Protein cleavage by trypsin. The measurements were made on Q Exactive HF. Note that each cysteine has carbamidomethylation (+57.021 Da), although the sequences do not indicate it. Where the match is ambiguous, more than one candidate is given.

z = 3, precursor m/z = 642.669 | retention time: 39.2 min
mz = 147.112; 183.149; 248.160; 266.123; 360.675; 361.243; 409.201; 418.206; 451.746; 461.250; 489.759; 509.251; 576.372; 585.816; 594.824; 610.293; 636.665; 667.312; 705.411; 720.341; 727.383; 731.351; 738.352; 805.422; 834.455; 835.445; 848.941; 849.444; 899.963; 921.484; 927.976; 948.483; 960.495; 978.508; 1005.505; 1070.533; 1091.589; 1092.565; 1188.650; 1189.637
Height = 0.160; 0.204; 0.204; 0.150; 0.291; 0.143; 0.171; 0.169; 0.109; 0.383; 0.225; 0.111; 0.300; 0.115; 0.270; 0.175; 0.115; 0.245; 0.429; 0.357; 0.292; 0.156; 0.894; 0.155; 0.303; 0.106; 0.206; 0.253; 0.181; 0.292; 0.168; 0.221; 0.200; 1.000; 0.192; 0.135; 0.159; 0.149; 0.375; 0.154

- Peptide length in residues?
  The peptide is 20 residues long.

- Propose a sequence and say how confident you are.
  AGTSGVHGAPLGSEESKLTK 99%

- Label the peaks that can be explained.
  y1 = 147.11, y2 = 248.16, y3 = 361.24, y5 = 576.37, y6 = 705.41, y7 = 834.46, y8 = 921.48, y8++ = 461.25, y9 = 978.51, y9++ = 489.76, y10 = 1091.59, y11 = 1188.65, y11++ = 594.82, y14++ = 727.38, y16++ = 805.42, y17++ = 848.94, y19++ = 927.98, b7 = 610.29, b8 = 667.31, b9 = 738.35, b10++ = 418.21, b11 = 948.48, b12 = 1005.51, y9-H2O = 960.50, y11-H2O++ = 585.82, b9-H2O = 720.34, b9-H2O++ = 360.68, b10-H2O++ = 409.20, precursor-H2O+++ = 636.67, int HGA = 266.12, y17++ isotope = 849.44

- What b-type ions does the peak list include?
  b7, b8, b9, b10, b11 and b12.

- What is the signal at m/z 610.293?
  The signal at m/z 610.293 is annotated b7: the first 7 residues (AGTSGVH), charge 1+.